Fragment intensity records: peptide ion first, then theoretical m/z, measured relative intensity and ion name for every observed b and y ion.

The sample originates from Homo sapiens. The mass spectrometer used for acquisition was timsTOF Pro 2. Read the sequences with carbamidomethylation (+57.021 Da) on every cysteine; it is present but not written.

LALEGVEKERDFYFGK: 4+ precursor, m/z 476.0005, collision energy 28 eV
351.20 350 y3
514.27 252 y4
595.30 636 y9++
659.82 334 y10++
661.33 295 y5
709.36 43 y11++
737.87 999 y12++
776.36 197 y6
802.39 636 y13++
858.93 413 y14++
932.46 347 y7
1061.51 360 y8
1189.60 203 y9
1318.64 157 y10

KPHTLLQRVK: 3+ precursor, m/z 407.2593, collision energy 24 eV
345.72 541 b6++
497.81 999 y8++
530.34 36 y4
537.33 370 b9++
546.34 732 y9++
577.35 287 b5
643.42 251 y5
857.56 370 y7
994.62 318 y8

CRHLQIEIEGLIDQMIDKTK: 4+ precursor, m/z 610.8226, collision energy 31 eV
248.16 125 y2
284.14 180 b4++
302.69 188 y5++
348.17 252 b5++
368.21 233 y6++
376.26 152 y3
404.72 150 b6++
454.20 233 b3
469.24 404 b7++
489.75 19 y8++
491.28 254 y4
525.78 229 b8++
546.29 271 y9++
567.28 159 b4
590.30 457 b9++
602.83 347 y10++
604.37 245 y5
618.81 999 b10++
631.34 218 y11++
675.35 241 b11++
695.34 121 b5
695.87 239 y12++
731.90 45 b12++
735.41 243 y6
789.41 330 b13++
808.42 121 b6
816.93 193 y14++
853.44 176 b14++
863.47 169 y7
873.47 178 y15++
937.47 157 b7
978.49 154 y8
994.04 159 y17++
1050.55 89 b8
1091.58 100 y9
1179.59 157 b9
1236.62 55 b10
1261.68 47 y11

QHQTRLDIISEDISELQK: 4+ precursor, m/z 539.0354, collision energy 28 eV
275.17 169 y2
388.26 124 y3
440.23 360 b7++
496.77 358 b8++
517.30 268 y4
553.31 398 b9++
596.83 306 b10++
604.33 999 y5
661.35 256 b11++
717.41 137 y6
718.86 736 b12++
832.44 659 y7
879.44 152 b7
961.48 50 y8
992.53 132 b8
1048.52 301 y9
1105.61 144 b9

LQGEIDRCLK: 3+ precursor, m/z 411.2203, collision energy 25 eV
467.24 799 y7++
486.73 799 b8++
495.76 999 y8++
543.27 382 b9++
559.78 668 y9++
576.33 274 y4
656.33 354 b6
691.36 582 y5
804.44 622 y6
933.48 194 y7
972.46 331 b8

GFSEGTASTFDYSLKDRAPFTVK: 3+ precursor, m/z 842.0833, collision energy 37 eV
205.10 547 b2
712.90 553 y12++
737.31 440 b8
843.95 824 y14++
894.47 796 y15++
937.99 519 y16++
973.50 999 y17++
1052.54 993 y19++
1140.03 372 b21++
1160.58 519 y21++

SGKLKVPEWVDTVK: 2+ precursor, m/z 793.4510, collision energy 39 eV
273.16 905 b3
386.24 512 b4
462.26 717 y4
514.33 982 b5
561.32 290 y5
613.40 956 b6
747.40 999 y6
876.45 606 y7
973.50 623 y8
1025.58 290 b9
1072.57 717 y9
1200.66 230 y10
1313.75 316 y11

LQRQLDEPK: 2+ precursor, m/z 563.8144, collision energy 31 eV
244.17 999 y2
373.21 539 y3
398.25 156 b3
601.32 232 y5
639.39 476 b5
729.38 324 y6
754.42 436 b6
883.46 576 b7
885.48 288 y7
980.52 240 b8

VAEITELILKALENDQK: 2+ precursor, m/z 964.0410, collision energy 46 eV
275.17 764 y2
300.16 999 b3
413.24 477 b4
504.24 575 y4
633.28 659 y5
643.33 483 b6
756.41 215 b7
817.41 405 y7
869.50 477 b8
945.50 392 y8
1058.58 424 y9
1171.67 242 y10
1413.79 424 y12
1514.84 588 y13

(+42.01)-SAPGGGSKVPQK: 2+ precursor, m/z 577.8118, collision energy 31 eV
298.14 999 b3
355.16 430 b4
372.22 523 y3
471.29 821 y4
684.33 280 b8
743.44 541 y7
783.40 560 b9
800.46 588 y8
857.48 215 y9
954.54 719 y10

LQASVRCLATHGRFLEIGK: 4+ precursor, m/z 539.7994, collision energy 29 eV
204.13 926 y2
242.15 463 b2
313.19 770 b3
317.22 536 y3
446.26 380 y4
460.27 748 y8++
528.80 374 y9++
559.34 586 y5
579.32 926 y10++
647.84 737 b12++
655.39 787 b6
751.40 374 y13++
815.42 447 b7
919.54 508 y8
920.49 999 b16++
999.54 285 b9
1056.59 307 y9
1157.64 430 y10
1228.68 218 y11
1450.77 50 b13